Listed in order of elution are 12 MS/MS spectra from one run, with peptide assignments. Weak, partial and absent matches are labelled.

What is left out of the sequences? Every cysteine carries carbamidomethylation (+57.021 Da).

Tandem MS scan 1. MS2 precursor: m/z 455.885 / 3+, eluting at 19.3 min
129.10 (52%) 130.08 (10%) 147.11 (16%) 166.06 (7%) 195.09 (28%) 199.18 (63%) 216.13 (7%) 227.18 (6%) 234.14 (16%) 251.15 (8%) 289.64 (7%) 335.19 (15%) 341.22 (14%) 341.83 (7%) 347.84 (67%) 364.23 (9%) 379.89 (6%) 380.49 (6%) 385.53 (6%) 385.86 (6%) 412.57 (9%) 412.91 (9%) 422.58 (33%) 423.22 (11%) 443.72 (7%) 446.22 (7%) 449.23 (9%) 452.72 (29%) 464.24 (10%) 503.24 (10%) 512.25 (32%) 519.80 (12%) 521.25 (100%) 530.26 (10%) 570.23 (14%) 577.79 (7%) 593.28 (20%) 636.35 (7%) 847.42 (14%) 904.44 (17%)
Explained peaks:
147.11  y1 +K
234.14  y2 +S
335.19  y3 +T
464.24  y4 +E
593.28  y5 +E
380.49  y10^3
227.18  b2 +LI
364.23  b3 +H
129.10  y1-H2O
130.08  y1-NH3
216.13  y2-H2O
446.22  y4-H2O
847.42  y8-H3PO4
904.44  y9-H3PO4
452.72  y9-H3PO4^2
521.25  y10-H3PO4^2
577.79  y11-H3PO4^2
199.18  a2
423.22  prec-H3PO4^3
195.09  internal HG
251.15  internal IH
Candidate: LIHGS[Phospho]GKEETSK 99%

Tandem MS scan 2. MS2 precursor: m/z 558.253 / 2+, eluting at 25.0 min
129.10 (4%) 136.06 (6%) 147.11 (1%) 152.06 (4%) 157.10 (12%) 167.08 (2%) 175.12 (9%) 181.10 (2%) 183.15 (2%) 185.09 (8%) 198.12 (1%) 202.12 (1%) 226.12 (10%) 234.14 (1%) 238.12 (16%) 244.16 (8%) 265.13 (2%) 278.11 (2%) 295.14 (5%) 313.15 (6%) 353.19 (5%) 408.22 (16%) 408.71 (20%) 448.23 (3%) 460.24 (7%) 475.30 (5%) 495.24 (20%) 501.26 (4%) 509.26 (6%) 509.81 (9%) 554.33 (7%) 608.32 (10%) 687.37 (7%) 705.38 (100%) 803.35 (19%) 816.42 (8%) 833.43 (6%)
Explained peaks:
175.12  y1 +R
803.35  y7
185.09  b2 +SP
313.15  b3 +Q
495.24  y5-H3PO4
608.32  y6-H3PO4
705.38  y7-H3PO4
353.19  y7-H3PO4^2
833.43  y8-H3PO4
167.08  b2-H2O
295.14  b3-H2O
157.10  a2
509.26  prec-H3PO4^2
198.12  internal PQ-CO
226.12  internal PQ
Candidate: SPQPLGGS[Phospho]HR 99%

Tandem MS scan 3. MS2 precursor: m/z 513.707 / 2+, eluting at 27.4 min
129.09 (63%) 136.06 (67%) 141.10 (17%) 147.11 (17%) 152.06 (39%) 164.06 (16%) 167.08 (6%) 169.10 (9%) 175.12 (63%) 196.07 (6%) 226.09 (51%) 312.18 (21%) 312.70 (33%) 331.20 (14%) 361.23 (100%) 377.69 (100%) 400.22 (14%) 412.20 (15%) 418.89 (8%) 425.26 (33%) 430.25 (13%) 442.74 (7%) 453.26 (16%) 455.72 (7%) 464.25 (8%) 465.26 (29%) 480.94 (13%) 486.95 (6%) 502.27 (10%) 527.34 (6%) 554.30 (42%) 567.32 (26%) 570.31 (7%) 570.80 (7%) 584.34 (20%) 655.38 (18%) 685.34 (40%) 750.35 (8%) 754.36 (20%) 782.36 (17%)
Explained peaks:
175.12  y1 +R
312.18  y2 +H
425.26  y3 +L
554.30  y4 +E
685.34  y5 +M
754.36  y6-H3PO4
377.69  y6-H3PO4^2
Candidate: SSS[Phospho]MELHR 95%

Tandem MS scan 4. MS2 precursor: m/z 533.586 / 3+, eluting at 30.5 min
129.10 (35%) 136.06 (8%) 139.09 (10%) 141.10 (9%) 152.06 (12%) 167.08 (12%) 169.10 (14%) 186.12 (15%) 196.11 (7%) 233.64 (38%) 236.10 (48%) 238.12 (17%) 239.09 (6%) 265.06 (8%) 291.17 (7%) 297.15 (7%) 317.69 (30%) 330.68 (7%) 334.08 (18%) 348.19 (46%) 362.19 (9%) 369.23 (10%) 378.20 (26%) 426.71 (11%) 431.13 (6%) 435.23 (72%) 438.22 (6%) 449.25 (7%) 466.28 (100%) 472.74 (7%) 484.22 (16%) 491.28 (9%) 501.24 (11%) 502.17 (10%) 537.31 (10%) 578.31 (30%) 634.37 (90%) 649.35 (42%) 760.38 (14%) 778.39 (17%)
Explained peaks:
291.17  y3 +GSK
378.20  y4 +S
491.28  y5 +I
578.31  y6 +S
649.35  y7 +A
778.39  y8 +E
438.22  y9^2 +P
186.12  b2 +GK
129.10  y1-H2O
760.38  y8-H2O
472.74  y10-H3PO4^2
501.24  y11-H3PO4^2
169.10  b2-NH3
362.19  b9-H3PO4^2
426.71  b10-H3PO4^2
Candidate: GKGGVTGS[Phospho]PEASISGSK 95%

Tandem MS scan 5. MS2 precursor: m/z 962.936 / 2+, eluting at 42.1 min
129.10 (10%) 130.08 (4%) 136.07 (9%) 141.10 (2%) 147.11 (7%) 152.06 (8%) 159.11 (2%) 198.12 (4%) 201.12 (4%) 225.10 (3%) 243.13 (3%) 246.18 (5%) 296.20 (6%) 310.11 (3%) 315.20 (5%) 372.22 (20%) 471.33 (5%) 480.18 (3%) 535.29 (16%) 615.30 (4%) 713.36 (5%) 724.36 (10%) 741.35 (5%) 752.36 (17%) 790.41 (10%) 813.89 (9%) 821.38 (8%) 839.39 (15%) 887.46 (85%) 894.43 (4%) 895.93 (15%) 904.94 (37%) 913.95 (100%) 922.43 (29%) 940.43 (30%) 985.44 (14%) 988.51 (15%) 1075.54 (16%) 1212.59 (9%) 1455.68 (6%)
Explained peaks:
147.11  y1 +K
246.18  y2 +V
985.44  y9
201.12  b2 +LS
615.30  b6
752.36  b7 +H
839.39  b8 +S
940.43  b9 +T
1455.68  b14
129.10  y1-H2O
130.08  y1-NH3
315.20  y3-H3PO4
372.22  y4-H3PO4
535.29  y5-H3PO4
790.41  y8-H3PO4
887.46  y9-H3PO4
988.51  y10-H3PO4
1075.54  y11-H3PO4
1212.59  y12-H3PO4
813.89  y16-H3PO4^2
296.20  b3-H2O
821.38  b8-H2O
922.43  b9-H2O
724.36  a7
913.95  prec-H3PO4^2
225.10  internal HS
243.13  internal LE
310.11  internal GDH
Candidate: LSLEGDHSTPPSAYGS[Phospho]VK 99%

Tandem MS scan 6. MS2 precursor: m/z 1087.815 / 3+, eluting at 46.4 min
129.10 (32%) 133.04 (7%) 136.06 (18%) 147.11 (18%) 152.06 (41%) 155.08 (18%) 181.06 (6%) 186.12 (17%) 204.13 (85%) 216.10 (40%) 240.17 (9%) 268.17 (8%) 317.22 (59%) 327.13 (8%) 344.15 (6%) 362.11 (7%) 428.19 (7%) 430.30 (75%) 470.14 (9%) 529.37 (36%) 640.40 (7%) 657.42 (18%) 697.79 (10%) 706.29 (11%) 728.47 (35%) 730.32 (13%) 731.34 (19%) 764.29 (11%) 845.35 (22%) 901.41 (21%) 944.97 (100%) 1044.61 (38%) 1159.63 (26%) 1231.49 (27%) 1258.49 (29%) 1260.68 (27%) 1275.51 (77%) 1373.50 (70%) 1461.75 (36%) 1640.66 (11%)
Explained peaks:
147.11  y1 +K
204.13  y2 +G
317.22  y3 +L
430.30  y4 +L
529.37  y5 +V
657.42  y6 +Q
728.47  y7 +A
1044.61  y10 +STQ
1159.63  y11 +D
1260.68  y12 +T
1461.75  y14 +SN
944.97  y18^2
216.10  b2 +SQ
344.15  b3 +Q
731.34  b7
1373.50  b13
764.29  b15^2 +PG
1640.66  b16 +I
129.10  y1-H2O
186.12  y2-H2O
640.40  y6-NH3
327.13  b3-NH3
901.41  b9-H3PO4
1275.51  b13-H3PO4
155.08  internal PG
268.17  internal PGI
362.11  internal CSN
428.19  internal PGIC
133.04  imm(C(cam))
Candidate: SQQSSGRTS[Phospho]GSDDPGICSNTDSTQAQVLLGK 45%; else SQQSSGRT[Phospho]SGSDDPGICSNTDSTQAQVLLGK 20%; else SQQSSGRTSGS[Phospho]DDPGICSNTDSTQAQVLLGK 20%; else SQQSS[Phospho]GRTSGSDDPGICSNTDSTQAQVLLGK 5%

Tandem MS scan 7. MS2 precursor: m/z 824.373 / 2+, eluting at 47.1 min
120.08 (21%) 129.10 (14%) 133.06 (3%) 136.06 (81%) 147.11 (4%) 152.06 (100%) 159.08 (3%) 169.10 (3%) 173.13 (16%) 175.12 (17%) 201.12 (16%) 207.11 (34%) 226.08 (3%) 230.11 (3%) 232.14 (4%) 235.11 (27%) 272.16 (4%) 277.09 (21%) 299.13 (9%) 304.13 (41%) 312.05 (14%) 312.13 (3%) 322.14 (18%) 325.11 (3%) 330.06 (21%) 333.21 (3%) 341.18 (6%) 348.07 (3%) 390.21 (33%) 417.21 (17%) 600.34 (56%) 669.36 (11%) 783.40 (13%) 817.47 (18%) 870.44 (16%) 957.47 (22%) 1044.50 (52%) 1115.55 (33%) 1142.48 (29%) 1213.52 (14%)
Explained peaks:
175.12  y1 +R
390.21  y3 +SQ
600.34  y5 +PI
1142.48  y10
1213.52  y11 +A
235.11  b2 +SF
322.14  b3 +S
669.36  y6-H3PO4
783.40  y7-H3PO4
870.44  y8-H3PO4
957.47  y9-H3PO4
1044.50  y10-H3PO4
1115.55  y11-H3PO4
304.13  b3-H2O
417.21  b4-H2O
207.11  a2
159.08  internal AS
173.13  internal SL-CO
201.12  internal SL
272.16  internal SLA
120.08  imm(F)
Candidate: SFSLASSSNS[Phospho]PISQR 98%

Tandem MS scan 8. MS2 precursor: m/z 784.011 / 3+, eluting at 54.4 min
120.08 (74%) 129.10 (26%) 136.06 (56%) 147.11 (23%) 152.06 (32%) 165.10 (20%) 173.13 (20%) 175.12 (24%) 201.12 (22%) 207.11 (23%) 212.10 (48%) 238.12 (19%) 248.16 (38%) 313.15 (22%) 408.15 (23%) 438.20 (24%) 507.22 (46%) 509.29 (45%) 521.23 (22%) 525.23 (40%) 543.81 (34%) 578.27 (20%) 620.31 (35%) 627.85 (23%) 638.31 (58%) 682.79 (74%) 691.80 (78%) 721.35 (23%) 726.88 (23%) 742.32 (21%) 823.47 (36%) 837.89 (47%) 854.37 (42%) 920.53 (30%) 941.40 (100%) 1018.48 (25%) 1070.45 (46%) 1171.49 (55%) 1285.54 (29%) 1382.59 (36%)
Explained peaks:
147.11  y1 +K
248.16  y2 +T
854.37  y7
941.40  y8 +S
1070.45  y9 +E
1171.49  y10 +T
1285.54  y11 +N
1382.59  y12 +P
691.80  y12^2
742.32  y13^2 +T
201.12  b2 +LS
129.10  y1-H2O
682.79  y12-H2O^2
173.13  a2
313.15  internal TPN
Candidate: LSSDAT[Phospho]VLTPNTESSCDLMTK 55%; else LSS[Phospho]DATVLTPNTESSCDLMTK 35%

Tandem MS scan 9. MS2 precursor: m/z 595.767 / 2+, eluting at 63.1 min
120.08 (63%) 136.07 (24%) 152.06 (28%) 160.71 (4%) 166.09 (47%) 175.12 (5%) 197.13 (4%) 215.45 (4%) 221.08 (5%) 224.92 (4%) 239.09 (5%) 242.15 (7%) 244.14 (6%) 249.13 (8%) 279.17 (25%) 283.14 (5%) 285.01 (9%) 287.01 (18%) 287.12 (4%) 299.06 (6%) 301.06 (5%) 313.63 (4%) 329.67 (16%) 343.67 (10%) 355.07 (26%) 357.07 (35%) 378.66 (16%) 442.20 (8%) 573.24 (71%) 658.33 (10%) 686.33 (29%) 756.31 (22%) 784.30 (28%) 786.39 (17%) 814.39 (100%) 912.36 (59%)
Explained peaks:
166.09  y1 +F
279.17  y2 +L
244.14  b2 +SR
784.30  b6
912.36  b7 +Q
442.20  b4-H3PO4
573.24  b5-H3PO4
287.12  b5-H3PO4^2
686.33  b6-H3PO4
343.67  b6-H3PO4^2
814.39  b7-H3PO4
756.31  a6
242.15  internal IQ
120.08  imm(F)
Candidate: SRES[Phospho]MIQLF 90%; else S[Phospho]RESMIQLF 10%

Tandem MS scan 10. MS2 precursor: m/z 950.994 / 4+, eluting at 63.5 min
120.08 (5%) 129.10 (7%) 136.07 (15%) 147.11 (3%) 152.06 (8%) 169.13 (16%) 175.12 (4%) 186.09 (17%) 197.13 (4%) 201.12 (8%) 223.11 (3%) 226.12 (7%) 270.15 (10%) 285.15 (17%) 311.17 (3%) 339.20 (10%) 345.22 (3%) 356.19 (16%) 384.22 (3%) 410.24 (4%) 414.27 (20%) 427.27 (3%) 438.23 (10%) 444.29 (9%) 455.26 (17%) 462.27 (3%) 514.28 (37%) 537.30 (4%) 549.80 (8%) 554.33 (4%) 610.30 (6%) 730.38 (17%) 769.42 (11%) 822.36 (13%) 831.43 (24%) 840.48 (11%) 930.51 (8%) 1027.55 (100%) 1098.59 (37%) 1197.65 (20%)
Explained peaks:
175.12  y1 +R
345.22  y3 +GI
444.29  y4 +V
730.38  y7 +GND
831.43  y8 +T
930.51  y9 +V
1027.55  y10 +P
514.28  y10^2
1098.59  y11 +A
549.80  y11^2
1197.65  y12 +V
186.09  b2 +AN
285.15  b3 +V
356.19  b4 +A
455.26  b5 +V
554.33  b6 +V
769.42  b9 +SGA
427.27  y4-NH3
438.23  b5-NH3
537.30  b6-NH3
169.13  internal PV-CO
197.13  internal PV
201.12  internal VT
226.12  internal GAP
339.20  internal PLQ
384.22  internal NVAV
410.24  internal APLQ
136.07  imm(Y)
Candidate: ANVAVVSGAPLQGQLVARPSS[Phospho]INYMVAPVTGNDVGIR 40%; else ANVAVVSGAPLQGQLVARPS[Phospho]SINYMVAPVTGNDVGIR 40%; else ANVAVVSGAPLQGQLVARPSSINY[Phospho]MVAPVTGNDVGIR 10%

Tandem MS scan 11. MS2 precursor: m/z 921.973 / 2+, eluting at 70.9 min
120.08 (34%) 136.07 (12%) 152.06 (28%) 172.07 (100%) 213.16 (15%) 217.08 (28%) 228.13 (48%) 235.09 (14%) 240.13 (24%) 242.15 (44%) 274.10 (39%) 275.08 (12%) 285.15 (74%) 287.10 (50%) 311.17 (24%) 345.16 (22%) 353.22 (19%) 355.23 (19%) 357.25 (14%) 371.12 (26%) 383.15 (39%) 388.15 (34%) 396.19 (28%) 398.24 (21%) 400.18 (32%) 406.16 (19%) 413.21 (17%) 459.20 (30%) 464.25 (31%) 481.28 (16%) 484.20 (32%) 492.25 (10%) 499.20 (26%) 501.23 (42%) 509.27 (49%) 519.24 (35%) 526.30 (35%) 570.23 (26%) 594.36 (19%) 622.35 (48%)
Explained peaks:
235.09  y2 +DT
406.16  y4 +NG
519.24  y5 +L
172.07  b2 +GN
285.15  b3 +L
413.21  b4 +Q
526.30  b5 +L
217.08  y2-H2O
274.10  y3-H2O
388.15  y4-H2O
501.23  y5-H2O
396.19  b4-NH3
509.27  b5-NH3
622.35  b6-NH3
213.16  internal VL
228.13  internal NL
242.15  internal LQ
275.08  internal NC
287.10  internal NGD
345.16  internal CLA
355.23  internal LQL
398.24  internal AVLN
400.18  internal LNGD
459.20  internal NCLA
Candidate: GNLQLLQNCLAVLNGDT 90%

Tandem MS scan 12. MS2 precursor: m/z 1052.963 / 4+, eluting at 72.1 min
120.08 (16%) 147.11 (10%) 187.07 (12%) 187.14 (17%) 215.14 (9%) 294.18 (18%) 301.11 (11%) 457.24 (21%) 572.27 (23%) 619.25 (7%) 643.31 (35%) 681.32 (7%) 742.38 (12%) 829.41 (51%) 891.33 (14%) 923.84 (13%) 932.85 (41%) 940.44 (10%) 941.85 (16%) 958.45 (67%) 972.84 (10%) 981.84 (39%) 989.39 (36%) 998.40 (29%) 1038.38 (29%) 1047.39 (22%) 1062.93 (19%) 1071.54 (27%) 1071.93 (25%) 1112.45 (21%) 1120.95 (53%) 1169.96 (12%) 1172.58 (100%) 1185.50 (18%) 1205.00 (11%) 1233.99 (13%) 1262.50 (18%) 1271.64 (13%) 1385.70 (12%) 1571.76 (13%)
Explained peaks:
147.11  y1 +K
294.18  y2 +F
457.24  y3 +Y
572.27  y4 +D
643.31  y5 +A
742.38  y6 +V
829.41  y7 +S
958.45  y8 +E
1071.54  y9 +I
1172.58  y10 +T
1271.64  y11 +V
1385.70  y12 +N
1571.76  y14 +GE
301.11  b3 +DQG
1047.39  b18^2
940.44  y8-H2O
619.25  b11-H3PO4^2
891.33  b16-H3PO4^2
941.85  b17-H3PO4^2
981.84  b17-H2O^2
998.40  b18-H3PO4^2
1038.38  b18-H2O^2
1071.93  b19-H3PO4^2
1185.50  b21-H3PO4^2
187.07  internal GE
187.14  internal TI-CO
215.14  internal TI
120.08  imm(F)
Candidate: DQGSRHDS[Phospho]EQDNSDNNTIFVQGLGENVTIESVADYFK 50%; else DQGS[Phospho]RHDSEQDNSDNNTIFVQGLGENVTIESVADYFK 35%; else DQGSRHDSEQDNS[Phospho]DNNTIFVQGLGENVTIESVADYFK 10%

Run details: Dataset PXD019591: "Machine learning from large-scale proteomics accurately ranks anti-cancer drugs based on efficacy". organism=Homo sapiens. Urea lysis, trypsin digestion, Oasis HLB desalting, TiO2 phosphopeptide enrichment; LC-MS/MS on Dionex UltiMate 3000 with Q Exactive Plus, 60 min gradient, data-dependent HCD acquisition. Cleavage enzyme: trypsin. MS/MS acquired on Q Exactive Plus.